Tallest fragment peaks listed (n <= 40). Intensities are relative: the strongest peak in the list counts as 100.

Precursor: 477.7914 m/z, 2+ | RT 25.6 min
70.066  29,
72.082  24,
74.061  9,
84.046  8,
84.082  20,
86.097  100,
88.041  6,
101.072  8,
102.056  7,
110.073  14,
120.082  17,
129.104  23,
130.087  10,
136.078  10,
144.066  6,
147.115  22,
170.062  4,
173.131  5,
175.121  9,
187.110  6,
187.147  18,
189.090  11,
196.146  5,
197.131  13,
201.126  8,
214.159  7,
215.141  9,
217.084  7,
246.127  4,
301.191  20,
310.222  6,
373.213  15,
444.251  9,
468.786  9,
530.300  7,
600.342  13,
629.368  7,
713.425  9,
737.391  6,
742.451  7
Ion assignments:
y1: 147.115
y3: 373.213
y4: 444.251
y6: 600.342
y7: 713.425
y1-H2O: 129.104
y1-NH3: 130.087
a1: 101.072
a2: 214.159
p-H2O^2: 468.786
imm P: 70.066
imm V: 72.082
imm E-H2O: 84.046
imm K-NH3: 84.082
imm L/I: 86.097
imm E: 102.056
Best match: QLLGVAPEK [70%]; alternatively QLIGVAPEK [30%]
Neutral mass: 953.568 Da

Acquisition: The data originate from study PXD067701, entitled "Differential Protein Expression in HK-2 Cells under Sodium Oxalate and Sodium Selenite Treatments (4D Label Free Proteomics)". Derived from Homo sapiens. The sample: strain: HK-2; material: cells; treatment: sodium oxalate. Digestion of the proteins employed trypsin. The fragmentation method was HCD, and the measurements were made on Q Exactive.